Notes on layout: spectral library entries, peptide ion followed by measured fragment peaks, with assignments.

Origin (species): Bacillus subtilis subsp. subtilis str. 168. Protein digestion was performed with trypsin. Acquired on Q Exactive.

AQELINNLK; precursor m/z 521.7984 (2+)
120.081	3
129.103	4 = y1-H2O
130.086	2 = y1-NH3
136.076	18
147.113	3 = y1
155.081	2
161.092	2
166.050	5
172.108	2 = a2
183.077	16 = b2-NH3
185.165	11
192.069	2
200.103	22 = b2
210.911	3
213.160	3
224.041	100
228.134	2
229.094	3
235.144	8
243.134	2
260.197	2 = y2
296.073	2
301.060	2
312.120	2 = b3-NH3
329.146	6 = b3
342.176	4 = int(INN)
374.241	3 = y3
455.260	2 = int(LINN)
471.260	3 = y4-NH3
488.283	10 = y4
601.368	9 = y5
629.371	2
704.399	2
714.452	8 = y6
758.415	2
825.479	2 = y7-H2O
826.472	2 = y7-NH3
829.452	12
843.495	16 = y7
954.526	4 = y8-NH3
Estimated confidence: near certain

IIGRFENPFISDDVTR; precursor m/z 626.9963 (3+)
120.081	40 = imm(F)
129.102	7
136.076	6
175.119	18 = y1
187.145	24
199.181	26 = a2
207.114	9
215.139	13
217.134	18 = int(PF-CO)
227.176	7 = b2
235.108	6
245.128	8 = int(PF)
259.140	6 = y2-NH3
277.119	6 = int(FE)
346.184	17
375.236	22 = y3
475.228	20
490.264	23 = y4
574.295	28
604.282	7
605.291	14 = y5
687.384	19
692.323	80 = y6
716.412	6 = b6
717.370	14
805.407	72 = y7
813.427	6 = b7-NH3
814.422	9
816.419	13
830.454	100 = b7
927.508	13 = b8
952.470	12 = y8
963.483	5
1029.553	6
1046.576	21 = a9
1050.523	21
1074.577	20 = b9
1490.791	6
1652.808	36 = y14
1765.883	12 = y15
Estimated confidence: near certain

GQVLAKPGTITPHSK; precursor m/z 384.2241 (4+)
102.092	12
110.072	7 = imm(H)
124.040	5
129.066	18
129.102	100 = y1-H2O
130.087	3 = y1-NH3
141.066	10
147.113	4 = y1
152.034	15
155.082	6 = int(PG)
157.134	4
158.093	3 = a2
169.061	35 = b2-NH3
183.113	13
185.165	18 = int(VL-CO)
186.087	50 = b2
187.145	3
200.139	17 = int(AK)
211.315	5
213.160	4 = int(VL)
223.108	3
225.099	4 = int(HS)
234.144	10 = y2
235.119	20 = int(PH)
238.118	3 = int(PGT-H2O)
240.134	4
251.102	3
256.128	7 = int(PGT)
285.155	5 = b3
334.727	6
353.192	3 = y3-H2O
371.203	15 = y3
450.246	8 = y4-H2O
468.257	26 = y4
568.346	4
569.303	11 = y5
585.376	8
840.459	7 = y8
919.509	4 = y9-H2O
937.510	50 = y9
Estimated confidence: near certain